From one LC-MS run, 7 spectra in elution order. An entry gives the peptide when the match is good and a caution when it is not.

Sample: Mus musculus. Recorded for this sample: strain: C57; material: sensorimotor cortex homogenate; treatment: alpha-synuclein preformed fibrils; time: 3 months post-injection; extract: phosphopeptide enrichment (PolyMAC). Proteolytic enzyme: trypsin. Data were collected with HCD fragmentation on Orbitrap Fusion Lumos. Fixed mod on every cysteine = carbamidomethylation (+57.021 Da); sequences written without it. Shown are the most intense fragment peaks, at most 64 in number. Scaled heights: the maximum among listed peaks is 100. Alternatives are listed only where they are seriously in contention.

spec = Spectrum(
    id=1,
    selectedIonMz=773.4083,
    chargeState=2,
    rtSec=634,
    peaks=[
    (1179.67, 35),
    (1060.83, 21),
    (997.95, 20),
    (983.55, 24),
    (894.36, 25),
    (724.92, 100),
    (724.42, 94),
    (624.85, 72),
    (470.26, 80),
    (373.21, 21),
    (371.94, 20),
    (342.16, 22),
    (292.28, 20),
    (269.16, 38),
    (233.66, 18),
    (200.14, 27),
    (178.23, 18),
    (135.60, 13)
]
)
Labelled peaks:
m/z 200.14: b_2
m/z 269.16: b_3-98
m/z 373.21: y_3
m/z 470.26: y_4
m/z 624.85: y_12-98(2+)
m/z 724.42: p-98(2+)
m/z 724.92: p-98(2+) M+1
m/z 983.55: y_9
m/z 1179.67: y_11
Sequence: AKS[+79.9663]PVKEGAKPPEK [90%]
Modified residues: phosphorylation on S3; Bonds covered: 5 of 13; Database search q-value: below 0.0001; Protein: Neurofilament heavy polypeptide (Nefh, P19246)

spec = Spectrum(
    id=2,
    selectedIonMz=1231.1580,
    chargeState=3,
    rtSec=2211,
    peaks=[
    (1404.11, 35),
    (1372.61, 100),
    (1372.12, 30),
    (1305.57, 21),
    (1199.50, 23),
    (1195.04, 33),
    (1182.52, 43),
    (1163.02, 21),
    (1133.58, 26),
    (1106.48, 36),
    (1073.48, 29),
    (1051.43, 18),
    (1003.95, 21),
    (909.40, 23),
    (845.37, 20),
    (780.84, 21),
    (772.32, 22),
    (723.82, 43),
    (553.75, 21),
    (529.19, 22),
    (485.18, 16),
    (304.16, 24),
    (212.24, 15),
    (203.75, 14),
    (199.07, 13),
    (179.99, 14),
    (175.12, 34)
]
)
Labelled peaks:
m/z 175.12: y_1
m/z 199.07: b_2-98
m/z 304.16: y_2
m/z 553.75: y_8(2+)
m/z 723.82: y_11(2+)
m/z 772.32: y_12-17(2+)
m/z 780.84: y_12(2+)
m/z 909.40: y_14(2+)
m/z 1106.48: y_8
m/z 1404.11: y_23(2+)
Sequence: ES[+79.9663]ESDQEPEEEIGM[+15.9949]TSEKNPQDEQERMEER [60%]; alternatively ESES[+79.9663]DQEPEEEIGM[+15.9949]TSEKNPQDEQERMEER [30%]
Protein: Isoform 3 of Ankyrin-2 (Ank2, Q8C8R3-3)

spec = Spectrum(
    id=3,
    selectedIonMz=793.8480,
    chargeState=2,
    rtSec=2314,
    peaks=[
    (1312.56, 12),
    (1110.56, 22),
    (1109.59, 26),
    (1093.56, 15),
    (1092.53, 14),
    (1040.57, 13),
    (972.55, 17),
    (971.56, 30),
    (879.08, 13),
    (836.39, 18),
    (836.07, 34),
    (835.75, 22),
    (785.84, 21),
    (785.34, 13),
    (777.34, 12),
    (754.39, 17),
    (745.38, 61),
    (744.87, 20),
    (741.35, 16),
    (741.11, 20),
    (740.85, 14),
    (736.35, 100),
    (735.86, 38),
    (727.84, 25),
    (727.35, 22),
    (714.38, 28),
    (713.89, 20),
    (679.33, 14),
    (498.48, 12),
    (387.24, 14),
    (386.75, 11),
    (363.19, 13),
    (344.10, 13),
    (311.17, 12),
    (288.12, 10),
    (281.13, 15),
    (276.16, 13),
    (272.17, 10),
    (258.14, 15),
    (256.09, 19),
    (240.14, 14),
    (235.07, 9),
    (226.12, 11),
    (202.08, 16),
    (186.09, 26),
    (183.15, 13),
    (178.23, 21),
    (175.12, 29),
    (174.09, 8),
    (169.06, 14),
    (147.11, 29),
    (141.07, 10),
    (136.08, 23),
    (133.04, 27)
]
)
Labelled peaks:
m/z 133.04: imm C(cam)
m/z 147.11: y_1
m/z 174.09: a_2
m/z 202.08: b_2
m/z 258.14: y_2-18
m/z 276.16: y_2
m/z 344.10: b_3-18
m/z 363.19: y_3
m/z 785.34: p-17(2+)
m/z 785.84: p-17(2+) M+1
m/z 971.56: y_8
m/z 1040.57: y_9-98
Sequence: NSCSS[+79.9663]PLRELSEK [90%]; alternatively NSCS[+79.9663]SPLRELSEK [10%]
Modified residues: phosphorylation on S5; Bonds covered: 5 of 12; Protein: A-kinase anchor protein 10, mitochondrial (Akap10, O88845)

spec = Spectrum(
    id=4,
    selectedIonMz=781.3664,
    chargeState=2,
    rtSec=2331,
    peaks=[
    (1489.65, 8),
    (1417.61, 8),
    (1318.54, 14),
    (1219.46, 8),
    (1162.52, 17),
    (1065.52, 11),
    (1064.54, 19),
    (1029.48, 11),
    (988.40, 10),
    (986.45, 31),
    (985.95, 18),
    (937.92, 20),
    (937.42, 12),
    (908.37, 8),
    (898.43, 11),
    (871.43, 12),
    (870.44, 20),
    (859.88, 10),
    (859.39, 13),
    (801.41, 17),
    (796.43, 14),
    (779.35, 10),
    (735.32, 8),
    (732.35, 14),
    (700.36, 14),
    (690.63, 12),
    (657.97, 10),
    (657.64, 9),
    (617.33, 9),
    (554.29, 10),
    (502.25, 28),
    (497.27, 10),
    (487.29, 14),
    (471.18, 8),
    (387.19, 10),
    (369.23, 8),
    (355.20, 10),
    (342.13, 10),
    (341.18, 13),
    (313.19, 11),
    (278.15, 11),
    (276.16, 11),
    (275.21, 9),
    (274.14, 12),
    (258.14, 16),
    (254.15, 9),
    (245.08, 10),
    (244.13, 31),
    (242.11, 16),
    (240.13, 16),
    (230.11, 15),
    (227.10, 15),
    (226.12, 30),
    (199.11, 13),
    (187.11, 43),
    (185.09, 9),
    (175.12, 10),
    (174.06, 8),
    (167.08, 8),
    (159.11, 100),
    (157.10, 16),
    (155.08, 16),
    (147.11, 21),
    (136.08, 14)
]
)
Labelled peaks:
m/z 147.11: y_1
m/z 157.10: b_2
m/z 244.13: a_3
m/z 278.15: y_2
m/z 497.27: b_5
m/z 617.33: y_5
m/z 801.41: y_7
m/z 870.44: y_8-98
m/z 1064.54: y_10-98
m/z 1162.52: y_10
Sequence: GVDKPPS[+79.9663]PSPIEMK [90%]
Modified residues: phosphorylation on S7; Bonds covered: 7 of 13; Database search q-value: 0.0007; Protein: BCL11 transcription factor A (Bcl11a, Q9QYE3)

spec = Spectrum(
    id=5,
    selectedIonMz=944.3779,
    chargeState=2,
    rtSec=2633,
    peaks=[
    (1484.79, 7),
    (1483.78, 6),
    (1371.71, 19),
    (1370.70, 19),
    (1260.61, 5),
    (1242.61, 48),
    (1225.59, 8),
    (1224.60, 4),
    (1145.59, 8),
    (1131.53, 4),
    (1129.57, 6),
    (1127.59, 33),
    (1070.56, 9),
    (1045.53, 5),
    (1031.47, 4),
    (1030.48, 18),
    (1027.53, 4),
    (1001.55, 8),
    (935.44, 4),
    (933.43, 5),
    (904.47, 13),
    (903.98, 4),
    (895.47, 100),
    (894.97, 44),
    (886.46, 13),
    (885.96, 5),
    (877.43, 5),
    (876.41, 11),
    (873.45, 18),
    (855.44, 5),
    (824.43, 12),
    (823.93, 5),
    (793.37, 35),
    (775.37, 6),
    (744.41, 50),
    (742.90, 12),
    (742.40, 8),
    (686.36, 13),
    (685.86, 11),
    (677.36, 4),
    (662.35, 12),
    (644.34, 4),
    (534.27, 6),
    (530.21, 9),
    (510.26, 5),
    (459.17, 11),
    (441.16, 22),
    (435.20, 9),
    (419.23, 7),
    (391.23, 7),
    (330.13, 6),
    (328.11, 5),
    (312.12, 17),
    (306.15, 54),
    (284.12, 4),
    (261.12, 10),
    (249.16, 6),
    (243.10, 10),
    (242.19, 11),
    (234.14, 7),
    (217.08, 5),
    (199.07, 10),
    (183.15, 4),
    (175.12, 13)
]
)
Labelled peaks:
m/z 234.14: y_2
m/z 243.10: b_2
m/z 312.12: b_3-18
m/z 330.13: b_3
m/z 441.16: b_4-18
m/z 459.17: b_4
m/z 510.26: y_4
m/z 530.21: b_5
m/z 775.37: y_7-18
m/z 793.37: y_7
m/z 876.41: y_8-98
m/z 933.43: y_9-98
m/z 1030.48: y_10-98
m/z 1131.53: y_11-98
Sequence: [+42.0106]-AESEAETPGT[+79.9663]PGEFESK [75%]; alternatively [+42.0106]-AESEAET[+79.9663]PGTPGEFESK [25%]
Protein: Sulfotransferase 4A1 (Sult4a1, P63046)

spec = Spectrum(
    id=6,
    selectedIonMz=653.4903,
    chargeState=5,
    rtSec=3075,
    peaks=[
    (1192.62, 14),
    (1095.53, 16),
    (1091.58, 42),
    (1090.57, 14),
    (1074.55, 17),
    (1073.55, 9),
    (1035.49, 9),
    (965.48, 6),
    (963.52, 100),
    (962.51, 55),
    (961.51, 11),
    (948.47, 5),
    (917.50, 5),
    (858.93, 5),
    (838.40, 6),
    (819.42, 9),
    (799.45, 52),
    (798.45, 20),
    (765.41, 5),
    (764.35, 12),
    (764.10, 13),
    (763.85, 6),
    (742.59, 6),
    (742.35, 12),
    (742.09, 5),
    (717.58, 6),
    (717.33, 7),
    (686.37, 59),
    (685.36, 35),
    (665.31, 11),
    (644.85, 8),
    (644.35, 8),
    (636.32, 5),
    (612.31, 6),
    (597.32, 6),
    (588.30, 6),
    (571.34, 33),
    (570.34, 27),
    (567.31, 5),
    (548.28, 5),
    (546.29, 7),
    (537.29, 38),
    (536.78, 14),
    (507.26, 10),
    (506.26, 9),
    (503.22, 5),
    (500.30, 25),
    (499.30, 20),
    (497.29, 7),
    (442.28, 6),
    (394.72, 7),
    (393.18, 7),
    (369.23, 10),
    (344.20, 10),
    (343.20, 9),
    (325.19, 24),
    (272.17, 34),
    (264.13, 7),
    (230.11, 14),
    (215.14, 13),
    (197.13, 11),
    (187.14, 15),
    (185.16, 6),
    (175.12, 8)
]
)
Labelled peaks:
m/z 175.12: y_1
m/z 344.20: y_5(2+)
m/z 394.72: y_6(2+)
m/z 537.29: y_9(2+)
Sequence: IS[+79.9663]TASGDGRHYCYPHFTCAVDTENIRR [20%]; alternatively ISTASGDGRHYCY[+79.9663]PHFTCAVDTENIRR [10%]; alternatively ISTASGDGRHY[+79.9663]CYPHFTCAVDTENIRR [10%]; alternatively ISTAS[+79.9663]GDGRHYCYPHFTCAVDTENIRR [10%]; alternatively anything else [50%]
Looks chimeric with: ITQYLDAGGIPR, charge 2, m/z 652.35; its peaks: b_2 215.14, y_2 272.17, b_3 343.20, y_4 442.28, y_5 499.30, b_4 506.26, y_6 570.34, y_7 685.36, y_8 798.45, y_9 961.51

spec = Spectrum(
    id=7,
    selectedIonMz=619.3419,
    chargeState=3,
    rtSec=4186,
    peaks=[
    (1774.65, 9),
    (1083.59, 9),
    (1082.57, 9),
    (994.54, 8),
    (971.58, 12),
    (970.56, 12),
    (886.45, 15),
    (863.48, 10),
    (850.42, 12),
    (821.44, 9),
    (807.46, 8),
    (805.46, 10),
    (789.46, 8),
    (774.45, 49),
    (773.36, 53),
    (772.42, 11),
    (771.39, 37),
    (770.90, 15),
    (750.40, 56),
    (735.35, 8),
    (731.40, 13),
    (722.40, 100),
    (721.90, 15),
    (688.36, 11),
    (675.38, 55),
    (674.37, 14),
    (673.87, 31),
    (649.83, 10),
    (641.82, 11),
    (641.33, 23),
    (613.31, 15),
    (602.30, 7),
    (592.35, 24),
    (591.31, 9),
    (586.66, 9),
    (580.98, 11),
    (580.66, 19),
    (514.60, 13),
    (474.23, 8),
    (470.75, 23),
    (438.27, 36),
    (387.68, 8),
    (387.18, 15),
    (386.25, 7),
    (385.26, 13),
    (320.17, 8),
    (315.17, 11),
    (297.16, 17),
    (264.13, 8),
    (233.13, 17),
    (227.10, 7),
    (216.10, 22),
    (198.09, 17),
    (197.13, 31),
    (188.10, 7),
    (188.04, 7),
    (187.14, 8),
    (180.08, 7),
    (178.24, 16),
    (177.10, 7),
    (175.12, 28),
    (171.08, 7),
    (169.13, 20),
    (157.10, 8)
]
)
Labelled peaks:
m/z 387.18: y_7(2+)
m/z 438.27: y_4
m/z 591.31: y_11(2+)
m/z 675.38: b_7
m/z 773.36: y_7
m/z 774.45: b_8
m/z 886.45: y_8
m/z 970.56: b_10
m/z 1082.57: y_10
Sequence: KTVFAGAVPVLPAS[+79.9663]PPPK [90%]
Modified residues: phosphorylation on S14; Bonds covered: 5 of 17; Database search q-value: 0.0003; Protein: Epidermal growth factor receptor substrate 15-like 1 (Eps15l1, Q60902)